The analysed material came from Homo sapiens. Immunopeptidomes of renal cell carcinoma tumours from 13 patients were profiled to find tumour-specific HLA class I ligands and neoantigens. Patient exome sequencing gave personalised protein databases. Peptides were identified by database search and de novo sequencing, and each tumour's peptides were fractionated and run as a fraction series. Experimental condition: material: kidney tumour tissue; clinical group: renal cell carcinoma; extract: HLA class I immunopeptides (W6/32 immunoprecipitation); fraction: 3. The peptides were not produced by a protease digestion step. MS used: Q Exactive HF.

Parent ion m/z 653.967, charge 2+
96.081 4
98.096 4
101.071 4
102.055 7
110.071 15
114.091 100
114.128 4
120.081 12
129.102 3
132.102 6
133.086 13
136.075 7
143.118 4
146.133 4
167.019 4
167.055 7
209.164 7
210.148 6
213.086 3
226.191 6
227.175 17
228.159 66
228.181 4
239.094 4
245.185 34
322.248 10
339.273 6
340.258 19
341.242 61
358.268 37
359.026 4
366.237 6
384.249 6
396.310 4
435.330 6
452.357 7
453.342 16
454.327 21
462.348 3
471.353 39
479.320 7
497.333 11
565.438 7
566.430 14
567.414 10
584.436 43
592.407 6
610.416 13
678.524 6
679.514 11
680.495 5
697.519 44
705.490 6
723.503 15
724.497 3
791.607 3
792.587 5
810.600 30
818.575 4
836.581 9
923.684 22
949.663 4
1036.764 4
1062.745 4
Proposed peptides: {"ALRRLLLLLLL": "very strong"}
Molecular formula: C63H119N17O12
Share of listed intensity explained: 53%
Bonds covered: 7 of 10
From protein: Protein shisa-6 (SHISA6, Q6ZSJ9)
Protein's organism: Homo sapiens
Assigned peaks: 132.102 y1; 245.185 y2; 358.268 y3; 471.353 y4; 584.436 y5; 697.519 y6; 810.600 y7; 497.333 b4; 610.416 b5; 723.503 b6; 836.581 b7; 949.663 b8; 1062.745 b9; 114.091 y1-H2O; 227.175 y2-H2O; 340.258 y3-H2O; 453.342 y4-H2O; 479.320 b4-H2O; 592.407 b5-H2O; 705.490 b6-H2O; 818.575 b7-H2O